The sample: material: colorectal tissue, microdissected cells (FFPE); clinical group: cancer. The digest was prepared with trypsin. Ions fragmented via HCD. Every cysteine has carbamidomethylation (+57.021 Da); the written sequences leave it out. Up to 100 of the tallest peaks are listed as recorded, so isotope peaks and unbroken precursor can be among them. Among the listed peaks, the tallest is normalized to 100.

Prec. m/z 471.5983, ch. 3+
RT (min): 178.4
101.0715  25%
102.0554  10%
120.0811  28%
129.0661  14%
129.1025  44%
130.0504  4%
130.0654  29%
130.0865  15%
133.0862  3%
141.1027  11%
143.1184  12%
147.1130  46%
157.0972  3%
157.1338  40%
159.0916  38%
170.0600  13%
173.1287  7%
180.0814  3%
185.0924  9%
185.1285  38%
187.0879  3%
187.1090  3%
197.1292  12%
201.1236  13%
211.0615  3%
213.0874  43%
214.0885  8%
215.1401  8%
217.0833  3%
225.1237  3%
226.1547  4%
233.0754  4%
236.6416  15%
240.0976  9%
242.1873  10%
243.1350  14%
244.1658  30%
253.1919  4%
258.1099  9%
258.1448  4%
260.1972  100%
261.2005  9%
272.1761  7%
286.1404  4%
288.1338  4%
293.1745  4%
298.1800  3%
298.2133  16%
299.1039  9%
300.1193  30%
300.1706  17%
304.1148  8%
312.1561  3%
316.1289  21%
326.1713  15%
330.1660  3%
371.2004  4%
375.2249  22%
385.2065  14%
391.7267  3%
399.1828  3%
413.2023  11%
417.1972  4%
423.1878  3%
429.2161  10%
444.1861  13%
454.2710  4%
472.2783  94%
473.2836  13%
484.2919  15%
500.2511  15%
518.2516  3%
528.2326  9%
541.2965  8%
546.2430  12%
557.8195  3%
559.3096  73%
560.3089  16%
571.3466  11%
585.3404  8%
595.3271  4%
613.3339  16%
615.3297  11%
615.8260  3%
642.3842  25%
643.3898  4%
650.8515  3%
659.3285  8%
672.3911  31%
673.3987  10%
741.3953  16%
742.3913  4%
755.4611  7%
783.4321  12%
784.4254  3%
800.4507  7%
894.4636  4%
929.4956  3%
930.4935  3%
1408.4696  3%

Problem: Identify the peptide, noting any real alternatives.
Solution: LAIWEQLSPDIK [99%]

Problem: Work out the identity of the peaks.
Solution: 101.07 = immonium Q | 102.06 = immonium E | 129.10 = y1-H2O | 130.09 = y1-NH3 | 147.11 = y1 | 157.10 = int. SP-CO | 157.13 = a2 | 159.09 = immonium W | 173.13 = int. LS-CO | 185.09 = int. SP | 185.13 = b2 | 201.12 = int. LS | 213.09 = int. PD | 214.09 = int. PD 13C | 236.64 = y4^2 | 240.10 = int. EQ-H2O | 242.19 = y2-H2O | 258.11 = int. EQ | 260.20 = y2 | 261.20 = y2 13C | 272.18 = int. IW-CO | 288.13 = int. WE-CO | 298.21 = b3 | 300.12 = int. SPD | 300.17 = int. IW | 316.13 = int. WE | 326.17 = int. PDI | 375.22 = y3 | 391.73 = y7-H2O^2 | 413.20 = int. LSPD | 429.22 = int. IWE | 444.19 = int. WEQ | 454.27 = y4-H2O | 484.29 = b4 | 500.25 = int. AIWE | 541.30 = y5-H2O | 559.31 = y5 | 560.31 = y5 13C | 585.34 = a5 | 595.33 = b5-H2O | 613.33 = b5 | 672.39 = y6 | 673.40 = y6 13C | 741.40 = b6 | 783.43 = y7-NH3 | 800.45 = y7 | 929.50 = y8 | 930.49 = y8 13C

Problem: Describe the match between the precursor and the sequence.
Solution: Error +1.4 ppm vs. calculated m/z 471.5976.

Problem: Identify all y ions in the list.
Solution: y1, y2, y3, y4, y5, y6, y7 and y8.

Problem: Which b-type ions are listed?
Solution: b2, b3, b4, b5 and b6.